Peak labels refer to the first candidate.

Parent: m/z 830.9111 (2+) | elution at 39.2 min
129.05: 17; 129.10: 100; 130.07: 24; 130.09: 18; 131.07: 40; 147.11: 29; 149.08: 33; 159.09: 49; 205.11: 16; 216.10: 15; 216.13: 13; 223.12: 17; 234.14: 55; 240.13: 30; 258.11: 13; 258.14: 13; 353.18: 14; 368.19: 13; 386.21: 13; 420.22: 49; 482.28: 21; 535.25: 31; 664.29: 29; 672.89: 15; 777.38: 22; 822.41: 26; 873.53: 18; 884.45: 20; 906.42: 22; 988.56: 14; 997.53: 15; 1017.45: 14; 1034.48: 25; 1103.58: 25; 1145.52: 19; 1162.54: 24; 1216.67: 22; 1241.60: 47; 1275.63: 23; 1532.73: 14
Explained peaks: y1-H2O 129.10 | y1-NH3 130.09 | y1 147.11 | Imm-W 159.09 | y2-H2O 216.13 | y2 234.14 | b2-H2O 240.13 | int. EQ 258.11 | b2 258.14 | b3-H2O 368.19 | b3 386.21 | y3 420.22 | y4 535.25 | y5 664.29 | y6 777.38 | b7 884.45 | y7 906.42 | b8 997.53 | y8-NH3 1017.45 | y8 1034.48 | y9-NH3 1145.52 | y9 1162.54 | b10 1241.60 | y10 1275.63 | y12 1532.73
Potential peptides:
1) KEQLQQEIEDWSK - near certain
Chemical formula: C72H113N19O26
Precursor error: -1.7 ppm
Explained intensity: 69%
Bonds covered: 12 of 12
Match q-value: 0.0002
Residues the ladder does not order: none

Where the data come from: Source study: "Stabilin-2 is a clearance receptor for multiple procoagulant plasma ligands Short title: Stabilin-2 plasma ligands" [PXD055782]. The sample analysed here came from Homo sapiens. Sample conditions: material: cultured cells incubated with human plasma; treatment: human plasma and biotin (TurboID proximity labeling); extract: streptavidin pull-down of biotinylated proteins. The digestion used trypsin. Instrument: Q Exactive; fragmentation: HCD.